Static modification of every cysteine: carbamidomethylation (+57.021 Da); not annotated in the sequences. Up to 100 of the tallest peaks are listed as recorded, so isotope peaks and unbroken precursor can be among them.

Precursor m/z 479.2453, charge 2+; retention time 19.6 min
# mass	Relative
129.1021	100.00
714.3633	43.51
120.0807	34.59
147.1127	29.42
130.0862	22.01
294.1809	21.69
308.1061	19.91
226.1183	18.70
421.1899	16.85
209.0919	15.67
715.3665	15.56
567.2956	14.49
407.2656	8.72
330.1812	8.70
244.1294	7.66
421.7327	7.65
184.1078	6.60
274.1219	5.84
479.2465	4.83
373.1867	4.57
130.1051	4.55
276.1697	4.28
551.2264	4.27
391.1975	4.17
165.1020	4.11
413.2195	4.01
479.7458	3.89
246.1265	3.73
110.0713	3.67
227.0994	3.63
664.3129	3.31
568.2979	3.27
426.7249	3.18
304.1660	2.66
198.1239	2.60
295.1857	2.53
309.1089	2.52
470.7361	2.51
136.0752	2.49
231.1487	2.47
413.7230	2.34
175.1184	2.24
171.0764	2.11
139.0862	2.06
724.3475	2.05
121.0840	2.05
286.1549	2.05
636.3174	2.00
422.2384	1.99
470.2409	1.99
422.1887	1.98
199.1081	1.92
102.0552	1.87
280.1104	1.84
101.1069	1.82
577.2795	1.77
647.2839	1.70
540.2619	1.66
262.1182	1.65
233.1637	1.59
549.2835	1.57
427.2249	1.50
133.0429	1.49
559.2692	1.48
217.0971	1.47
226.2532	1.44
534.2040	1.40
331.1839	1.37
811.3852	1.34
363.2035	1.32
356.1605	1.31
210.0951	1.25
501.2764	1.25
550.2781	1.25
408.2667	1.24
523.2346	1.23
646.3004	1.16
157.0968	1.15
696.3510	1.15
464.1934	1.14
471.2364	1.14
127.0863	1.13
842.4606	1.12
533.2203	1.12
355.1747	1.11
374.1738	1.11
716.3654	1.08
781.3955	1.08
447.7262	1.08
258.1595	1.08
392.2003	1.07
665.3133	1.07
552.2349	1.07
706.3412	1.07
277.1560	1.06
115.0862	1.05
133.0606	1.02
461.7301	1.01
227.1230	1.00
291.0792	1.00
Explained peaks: 147.1127 -> y1+ +K; 294.1809 -> y2+ +F; 407.2656 -> y3+ +L; 567.2956 -> y4+ +C; 714.3633 -> y5+ +F; 842.4606 -> y6+ +K; 421.7327 -> y6++; 244.1294 -> b2+ +DK; 391.1975 -> b3+ +F; 551.2264 -> b4+ +C; 664.3129 -> b5+ +L; 811.3852 -> b6+ +F; 129.1021 -> y1-H2O+; 130.0862 -> y1-NH3+; 276.1697 -> y2-H2O+; 277.1560 -> y2-NH3+; 549.2835 -> y4-H2O+; 413.2195 -> y6-NH3++; 226.1183 -> b2-H2O+; 227.0994 -> b2-NH3+; 373.1867 -> b3-H2O+; 374.1738 -> b3-NH3+; 533.2203 -> b4-H2O+; 534.2040 -> b4-NH3+; 646.3004 -> b5-H2O+; 647.2839 -> b5-NH3+; 363.2035 -> a3+; 523.2346 -> a4+; 636.3174 -> a5+; 470.2409 -> prec-H2O++; 470.7361 -> prec-NH3++; 479.2465 -> prec++; 246.1265 -> int(CL-CO); 274.1219 -> int(CL); 280.1104 -> int(FC-CO); 308.1061 -> int(FC); 421.1899 -> int(FCL); 101.1069 -> imm(K); 120.0807 -> imm(F); 133.0429 -> imm(C(cam)); 121.0840 -> imm(F) iso1; 130.1051 -> y1-H2O+ iso1; 227.1230 -> b2-H2O+ iso1; 295.1857 -> y2+ iso1; 309.1089 -> int(FC) iso1; 392.2003 -> b3+ iso1; 408.2667 -> y3+ iso1; 413.7230 -> y6-NH3++ iso1; 422.2384 -> y6++ iso1; 471.2364 -> prec-NH3++ iso1; 479.7458 -> prec++ iso1; 552.2349 -> b4+ iso1; 568.2979 -> y4+ iso1; 665.3133 -> b5+ iso1; 715.3665 -> y5+ iso1; 716.3654 -> y5+ iso2
Likeliest peptide: DKFCLFK (prob. 0.99)
Chemical formula: C45H68N10O11S
Bond coverage: 6 of 6
Neutral mass: 956.476 Da
Termini: one end was not made by the enzyme

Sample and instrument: The digest was prepared with trypsin. Mass spectrometer used: Orbitrap Exploris 480.